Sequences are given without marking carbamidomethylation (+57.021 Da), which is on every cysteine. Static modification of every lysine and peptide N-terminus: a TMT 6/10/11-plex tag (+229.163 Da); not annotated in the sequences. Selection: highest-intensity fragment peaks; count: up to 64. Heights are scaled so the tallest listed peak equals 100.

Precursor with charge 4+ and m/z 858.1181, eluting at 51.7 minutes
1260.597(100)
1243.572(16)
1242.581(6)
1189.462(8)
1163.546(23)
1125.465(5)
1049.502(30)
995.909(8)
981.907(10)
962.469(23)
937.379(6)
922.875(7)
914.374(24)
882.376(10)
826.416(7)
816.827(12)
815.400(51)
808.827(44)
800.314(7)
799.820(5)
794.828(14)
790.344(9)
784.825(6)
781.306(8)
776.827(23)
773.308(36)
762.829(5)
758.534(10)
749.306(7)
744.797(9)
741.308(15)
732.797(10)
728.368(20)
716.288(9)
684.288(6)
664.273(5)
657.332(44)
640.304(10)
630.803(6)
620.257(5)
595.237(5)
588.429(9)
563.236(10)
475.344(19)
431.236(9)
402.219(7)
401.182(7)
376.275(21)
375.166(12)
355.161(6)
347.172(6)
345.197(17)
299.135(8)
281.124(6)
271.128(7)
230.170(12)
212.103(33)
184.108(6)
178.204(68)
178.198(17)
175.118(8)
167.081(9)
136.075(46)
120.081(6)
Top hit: DGPMCM(ox)HDNQGGAP(ox)NYYPNSFSAPEQQR, 0.90 or DGPM(ox)CMHDNQGGAP(ox)NYYPNSFSAPEQQR, 0.10
PTMs: oxidation on M6 and oxidation on P14; Calculated mass: 3428.4448 Da; Explained intensity: 63%; Organism: Mus musculus
Peak annotations for the first candidate: 120.081 [imm(F)]; 136.075 [imm(Y)]; 175.118 [y1]; 184.108 [int. PN-CO]; 212.103 [int. PN]; 230.170 [intact tag]; 299.135 [int. AP(ox)N]; 345.197 [b1]; 355.161 [int. PEQ]; 375.166 [int. YPN]; 402.219 [b2]; 431.236 [y3]; 595.237 [b8^2+]; 630.803 [y11^2+]; 640.304 [y5-NH3]; 657.332 [y5]; 716.288 [b10^2+]; 728.368 [y6]; 744.797 [b11^2+]; 773.308 [b12^2+]; 790.344 [b5]; 799.820 [b13-H2O^2+]; 800.314 [b13-NH3^2+]; 808.827 [b13^2+]; 815.400 [y7]; 937.379 [b6]; 962.469 [y8]; 1049.502 [y9]; 1125.465 [b8-CH4SO]; 1163.546 [y10]; 1189.462 [b8]; 1242.581 [y11-H2O]; 1243.572 [y11-NH3]; 1260.597 [y11]

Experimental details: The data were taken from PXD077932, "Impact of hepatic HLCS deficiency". organism=Mus musculus. The digest was prepared with trypsin. Run on Orbitrap Fusion Lumos, fragmented with HCD.